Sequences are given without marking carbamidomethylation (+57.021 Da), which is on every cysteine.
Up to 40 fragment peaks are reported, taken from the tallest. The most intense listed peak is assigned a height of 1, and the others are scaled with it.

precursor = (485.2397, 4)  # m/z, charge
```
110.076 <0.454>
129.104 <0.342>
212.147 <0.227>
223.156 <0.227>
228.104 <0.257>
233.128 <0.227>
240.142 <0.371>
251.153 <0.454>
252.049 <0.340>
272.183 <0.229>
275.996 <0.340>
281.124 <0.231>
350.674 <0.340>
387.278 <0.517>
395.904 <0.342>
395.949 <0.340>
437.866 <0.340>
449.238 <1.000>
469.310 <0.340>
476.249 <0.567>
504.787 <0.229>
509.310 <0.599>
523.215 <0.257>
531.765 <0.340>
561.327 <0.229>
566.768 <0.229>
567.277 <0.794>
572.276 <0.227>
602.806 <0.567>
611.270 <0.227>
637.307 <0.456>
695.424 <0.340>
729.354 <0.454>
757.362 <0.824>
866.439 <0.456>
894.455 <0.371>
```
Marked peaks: y(1)-H2O (129.104); y(5) (449.238); b(10)²⁺ (531.765); b(11)²⁺ (567.277); b(5) (572.276); b(12)²⁺ (602.806); y(7) (637.307); b(7) (757.362)
Proposed peptide: REQASANHPAAAPSTGSSAK (strong)
Modifications: none
Share of listed intensity explained: 32%
Bonds covered: 7 of 19
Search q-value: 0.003
Precursor neutral mass: 1936.930 Da
Order not shown by the fragments: R1-S5, A6-N7, H8-A10, S14-T15, G16-K20

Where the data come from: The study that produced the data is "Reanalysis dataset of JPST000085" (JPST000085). Biological source: Homo sapiens. Sample details: strain: 585A1 induced pluripotent stem cell line; material: cells. The sample was digested using trypsin. MS used: TripleTOF 5600.